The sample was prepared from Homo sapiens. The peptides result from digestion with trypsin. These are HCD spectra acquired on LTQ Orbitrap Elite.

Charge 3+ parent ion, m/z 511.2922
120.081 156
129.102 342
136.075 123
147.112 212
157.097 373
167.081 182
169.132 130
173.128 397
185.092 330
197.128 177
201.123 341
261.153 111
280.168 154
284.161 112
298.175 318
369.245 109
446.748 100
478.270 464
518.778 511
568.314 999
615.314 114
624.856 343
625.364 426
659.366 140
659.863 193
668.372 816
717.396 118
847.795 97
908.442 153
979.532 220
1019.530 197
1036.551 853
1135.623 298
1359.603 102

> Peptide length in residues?
A total of 14 residues.

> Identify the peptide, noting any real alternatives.
  VPSLVGSFIRSQNK	99%

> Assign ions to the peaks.
F immonium 120.081, y1-H2O 129.102, y1 147.112, internal VG 157.097, internal PS-H2O 167.081, a2 169.132, internal SL-CO 173.128, internal PS 185.092, b2 197.128, internal SL 201.123, y2 261.153, internal PSL-H2O 280.168, b3 284.161, internal PSL 298.175, y7++ 446.748, y13+++ 478.270, y9++ 518.778, y10++ 568.314, y5-NH3 615.314, y11++ 624.856, y12-H2O++ 659.366, y12-NH3++ 659.863, y12++ 668.372, y8 979.532, y9-NH3 1019.530, y9 1036.551, y10 1135.623